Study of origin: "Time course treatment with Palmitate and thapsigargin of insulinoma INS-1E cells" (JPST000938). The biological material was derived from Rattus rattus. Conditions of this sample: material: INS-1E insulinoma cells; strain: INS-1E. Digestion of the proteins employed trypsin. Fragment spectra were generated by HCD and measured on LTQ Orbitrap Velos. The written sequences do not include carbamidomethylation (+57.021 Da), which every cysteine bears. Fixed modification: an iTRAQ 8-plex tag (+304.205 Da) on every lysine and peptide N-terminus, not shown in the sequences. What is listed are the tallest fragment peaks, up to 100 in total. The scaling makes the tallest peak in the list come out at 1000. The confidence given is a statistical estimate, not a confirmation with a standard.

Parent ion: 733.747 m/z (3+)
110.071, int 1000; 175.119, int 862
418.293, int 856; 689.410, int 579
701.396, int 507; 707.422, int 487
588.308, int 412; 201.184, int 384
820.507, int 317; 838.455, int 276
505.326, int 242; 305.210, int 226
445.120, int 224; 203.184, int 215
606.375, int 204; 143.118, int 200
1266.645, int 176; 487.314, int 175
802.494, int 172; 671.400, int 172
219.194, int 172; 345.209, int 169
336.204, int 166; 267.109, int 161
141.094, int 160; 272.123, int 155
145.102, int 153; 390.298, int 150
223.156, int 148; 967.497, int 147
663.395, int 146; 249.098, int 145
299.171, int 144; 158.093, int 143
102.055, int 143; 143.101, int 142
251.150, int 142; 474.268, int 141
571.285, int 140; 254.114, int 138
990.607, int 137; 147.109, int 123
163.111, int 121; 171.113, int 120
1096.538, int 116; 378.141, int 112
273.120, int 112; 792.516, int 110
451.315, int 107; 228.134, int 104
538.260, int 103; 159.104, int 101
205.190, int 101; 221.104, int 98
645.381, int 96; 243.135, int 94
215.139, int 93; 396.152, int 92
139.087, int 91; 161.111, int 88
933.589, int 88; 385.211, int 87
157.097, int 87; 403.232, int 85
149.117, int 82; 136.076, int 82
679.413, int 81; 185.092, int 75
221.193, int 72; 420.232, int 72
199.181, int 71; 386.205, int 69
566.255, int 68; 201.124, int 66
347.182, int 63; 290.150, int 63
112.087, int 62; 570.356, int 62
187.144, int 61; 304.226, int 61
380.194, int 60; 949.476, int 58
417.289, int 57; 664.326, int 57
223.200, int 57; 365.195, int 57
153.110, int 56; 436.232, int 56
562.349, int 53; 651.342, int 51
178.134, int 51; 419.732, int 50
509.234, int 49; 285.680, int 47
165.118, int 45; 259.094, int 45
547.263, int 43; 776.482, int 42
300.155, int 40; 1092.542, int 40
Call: ISTTLIGLEEHLNALDR
Confidence: confident, 99%
Modified residues: only the fixed ones
Molecular formula: C89[13C]7H163N26[15N]O31
Intensity explained: 68%
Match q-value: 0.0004
Protein match: Triokinase/FMN cyclase (Tkfc, Q4KLZ6)
Peak identities:
| m/z | ion |
|---|---|
| 175.119 | y1+ |
| 290.150 | y2+ |
| 403.232 | y3+ |
| 474.268 | y4+ |
| 588.308 | y5+ |
| 701.396 | y6+ |
| 838.455 | y7+ |
| 419.732 | y7++ |
| 967.497 | y8+ |
| 1096.538 | y9+ |
| 1266.645 | y11+ |
| 418.293 | b1+ |
| 505.326 | b2+ |
| 606.375 | b3+ |
| 707.422 | b4+ |
| 820.507 | b5+ |
| 933.589 | b6+ |
| 990.607 | b7+ |
| 158.093 | y1-NH3+ |
| 273.120 | y2-NH3+ |
| 385.211 | y3-H2O+ |
| 386.205 | y3-NH3+ |
| 571.285 | y5-NH3+ |
| 949.476 | y8-H2O+ |
| 487.314 | b2-H2O+ |
| 689.410 | b4-H2O+ |
| 802.494 | b5-H2O+ |
| 390.298 | a1+ |
| 792.516 | a5+ |
| 143.118 | internal IG-CO |
| 171.113 | internal IG |
| 187.144 | internal TL-CO |
| 215.139 | internal TL |
| 223.156 | internal HL-CO |
| 228.134 | internal LN |
| 243.135 | internal LE |
| 249.098 | internal EH-H2O |
| 251.150 | internal HL |
| 259.094 | internal EE |
| 267.109 | internal EH |
| 299.171 | internal LNA |
| 300.155 | internal GLE |
| 365.195 | internal HLN |
| 378.141 | internal EEH-H2O |
| 380.194 | internal EHL |
| 396.152 | internal EEH |
| 436.232 | internal HLNA |
| 509.234 | internal LEEH |
| 102.055 | imm E |
| 110.071 | imm H |
| 112.087 | imm R-NH3 |
| 305.210 | intact tag |